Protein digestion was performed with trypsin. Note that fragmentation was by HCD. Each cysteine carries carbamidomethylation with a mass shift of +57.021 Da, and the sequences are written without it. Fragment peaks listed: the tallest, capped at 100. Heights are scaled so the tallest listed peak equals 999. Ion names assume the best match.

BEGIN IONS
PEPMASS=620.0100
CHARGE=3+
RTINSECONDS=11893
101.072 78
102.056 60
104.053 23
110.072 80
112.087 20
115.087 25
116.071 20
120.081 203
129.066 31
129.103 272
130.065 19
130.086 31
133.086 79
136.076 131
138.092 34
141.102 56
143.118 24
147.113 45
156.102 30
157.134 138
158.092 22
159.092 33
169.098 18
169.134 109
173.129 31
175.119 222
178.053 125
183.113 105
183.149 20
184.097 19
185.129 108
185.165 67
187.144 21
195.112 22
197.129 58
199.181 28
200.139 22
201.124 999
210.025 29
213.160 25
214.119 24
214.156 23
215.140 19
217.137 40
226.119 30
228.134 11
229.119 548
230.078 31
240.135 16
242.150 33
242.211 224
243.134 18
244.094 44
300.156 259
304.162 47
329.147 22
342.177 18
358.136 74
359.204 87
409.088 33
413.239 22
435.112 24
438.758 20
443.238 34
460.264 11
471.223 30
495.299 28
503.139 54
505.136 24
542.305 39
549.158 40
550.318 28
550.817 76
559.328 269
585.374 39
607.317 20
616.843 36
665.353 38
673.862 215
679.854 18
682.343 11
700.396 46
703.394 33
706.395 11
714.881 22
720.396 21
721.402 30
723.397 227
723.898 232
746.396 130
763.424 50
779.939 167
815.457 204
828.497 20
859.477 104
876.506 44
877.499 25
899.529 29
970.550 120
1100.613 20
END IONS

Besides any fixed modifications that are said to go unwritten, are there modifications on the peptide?
No modifications to list.

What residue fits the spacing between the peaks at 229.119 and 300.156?
The gap comes to 71.037. The residue that fits is alanine (A), residue mass 71.037.

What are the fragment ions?
175.119 -> y1 | 304.162 -> y2 | 460.264 -> y3 | 559.328 -> y4 | 706.395 -> y5 | 763.424 -> y6 | 876.506 -> y7 | 438.758 -> y7(2+) | 495.299 -> y8(2+) | 616.843 -> y10(2+) | 673.862 -> y11(2+) | 723.397 -> y12(2+) | 779.939 -> y13(2+) | 815.457 -> y14(2+) | 229.119 -> b2 | 300.156 -> b3 | 413.239 -> b4 | 158.092 -> y1-17 | 443.238 -> y3-17 | 542.305 -> y4-17 | 746.396 -> y6-17 | 859.477 -> y7-17 | 1100.613 -> y9-17 | 550.318 -> y9-18(2+) | 550.817 -> y9-17(2+) | 665.353 -> y11-17(2+) | 714.881 -> y12-17(2+) | 201.124 -> a2 | 157.134 -> internal LA-28 | 185.129 -> internal LA | 185.165 -> internal LV-28 | 213.160 -> internal LV | 214.119 -> internal VN | 214.156 -> internal QL-28 | 230.078 -> internal ND | 242.150 -> internal QL | 244.094 -> internal DQ | 329.147 -> internal VND | 358.136 -> internal NDQ | 471.223 -> internal NDQL | 101.072 -> immonium Q | 102.056 -> immonium E | 112.087 -> immonium R-17 | 120.081 -> immonium F | 723.898 -> y12(2+) isotope

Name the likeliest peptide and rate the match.
- DLALVNDQLLGFVRER, confident, 99%

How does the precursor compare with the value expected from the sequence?
We calculate m/z 620.0109, so the error is -1.4 ppm.

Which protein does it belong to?
Sister chromatid cohesion protein PDS5 homolog A (PDS5A, Q29RF7), residues 391 to 406.